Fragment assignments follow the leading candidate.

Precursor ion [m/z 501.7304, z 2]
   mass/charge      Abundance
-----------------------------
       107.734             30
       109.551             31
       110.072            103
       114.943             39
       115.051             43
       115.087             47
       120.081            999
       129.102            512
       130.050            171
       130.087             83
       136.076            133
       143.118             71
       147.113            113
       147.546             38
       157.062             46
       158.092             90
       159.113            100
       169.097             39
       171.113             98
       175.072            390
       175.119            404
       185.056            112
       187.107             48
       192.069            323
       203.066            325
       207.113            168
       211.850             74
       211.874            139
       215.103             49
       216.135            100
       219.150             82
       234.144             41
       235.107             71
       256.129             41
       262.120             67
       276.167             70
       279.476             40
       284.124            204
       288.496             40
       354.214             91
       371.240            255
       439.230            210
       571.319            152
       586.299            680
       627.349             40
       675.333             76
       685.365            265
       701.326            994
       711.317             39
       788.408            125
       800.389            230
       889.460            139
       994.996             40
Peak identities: 175.119 [y1], 276.167 [y2], 439.230 [y3], 586.299 [y4], 701.326 [y5], 800.389 [y6], 203.066 [b2], 158.092 [y1-NH3], 185.056 [b2-H2O], 284.124 [b3-H2O], 175.072 [a2], 159.113 [int. SV-CO], 169.097 [int. SV-H2O], 187.107 [int. SV], 215.103 [int. VD], 120.081 [Imm-F], 136.076 [Imm-Y]
Proposed sequence: DSVDFYTR
P(correct): 99%
Competing matches: -
Modifications: none; Chemical formula: C44H63N11O16; Matched intensity: 57%; Backbone bonds with an ion: 6 of 7; Protein match: Malonate-semialdehyde dehydrogenase (iolA, P42412); Species: Bacillus subtilis

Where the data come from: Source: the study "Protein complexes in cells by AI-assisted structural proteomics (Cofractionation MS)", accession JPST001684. Taxon: Bacillus subtilis subsp. subtilis str. 168. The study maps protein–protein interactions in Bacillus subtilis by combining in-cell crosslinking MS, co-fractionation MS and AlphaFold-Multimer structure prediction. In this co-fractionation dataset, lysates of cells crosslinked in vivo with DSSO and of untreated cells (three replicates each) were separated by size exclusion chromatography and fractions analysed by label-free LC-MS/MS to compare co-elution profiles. Proteolysis was carried out with trypsin. Data were collected on Q Exactive.